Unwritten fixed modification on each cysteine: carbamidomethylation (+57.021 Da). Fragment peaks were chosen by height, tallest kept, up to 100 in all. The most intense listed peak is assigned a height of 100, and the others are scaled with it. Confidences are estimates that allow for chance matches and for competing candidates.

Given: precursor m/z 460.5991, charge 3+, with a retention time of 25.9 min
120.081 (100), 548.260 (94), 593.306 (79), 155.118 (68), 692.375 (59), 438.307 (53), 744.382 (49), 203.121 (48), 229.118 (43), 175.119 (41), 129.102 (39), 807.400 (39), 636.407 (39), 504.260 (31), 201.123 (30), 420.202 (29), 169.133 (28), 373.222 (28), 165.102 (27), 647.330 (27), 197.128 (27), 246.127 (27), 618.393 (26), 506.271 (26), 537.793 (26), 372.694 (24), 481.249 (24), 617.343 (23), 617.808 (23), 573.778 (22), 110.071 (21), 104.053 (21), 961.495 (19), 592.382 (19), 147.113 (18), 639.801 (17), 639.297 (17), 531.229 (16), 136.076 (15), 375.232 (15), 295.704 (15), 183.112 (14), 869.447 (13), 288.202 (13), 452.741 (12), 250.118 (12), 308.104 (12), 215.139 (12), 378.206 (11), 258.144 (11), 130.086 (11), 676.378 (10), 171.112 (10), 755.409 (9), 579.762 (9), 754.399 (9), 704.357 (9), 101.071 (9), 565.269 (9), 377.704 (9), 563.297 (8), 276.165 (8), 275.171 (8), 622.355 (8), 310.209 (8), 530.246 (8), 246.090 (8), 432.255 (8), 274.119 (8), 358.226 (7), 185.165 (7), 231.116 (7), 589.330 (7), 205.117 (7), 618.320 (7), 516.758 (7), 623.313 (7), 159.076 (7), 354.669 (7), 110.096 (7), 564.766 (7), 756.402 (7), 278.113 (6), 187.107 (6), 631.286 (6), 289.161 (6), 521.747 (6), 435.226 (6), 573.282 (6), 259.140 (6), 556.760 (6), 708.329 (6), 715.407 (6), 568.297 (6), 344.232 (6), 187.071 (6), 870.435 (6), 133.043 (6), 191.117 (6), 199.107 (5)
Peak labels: 175.12 (y1 +R) | 289.16 (y2 +N) | 420.20 (y3 +M) | 548.26 (y4 +Q) | 647.33 (y5 +V) | 744.38 (y6 +P) | 372.69 (y6²⁺) | 438.31 (b4) | 636.41 (b6 +PT) | 530.25 (y4-H2O) | 531.23 (y4-NH3) | 617.34 (y11-H2O²⁺) | 618.39 (b6-H2O) | 358.23 (b7-H2O²⁺) | 101.07 (Q immonium) | 104.05 (M immonium)
Matches:
* KPVIPTPVQMNR	very strong
Modified residues: none
Elemental formula: C61H106N18O16S
Calculated mass: 1378.7755 Da
Share of listed intensity explained: 25%
Backbone bonds with an ion: 7 of 11
Protein: Uncharacterized protein (NEZAVI_LOCUS9933, A0A9P0HF77)
Species: Nezara viridula

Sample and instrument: Sample origin: Nezara viridula. Sample details: material: salivary glands; sex and stage: mature female; extract: soluble protein extract, trypsin digest. The protease here was trypsin. Instrument for these spectra: Q Exactive Plus.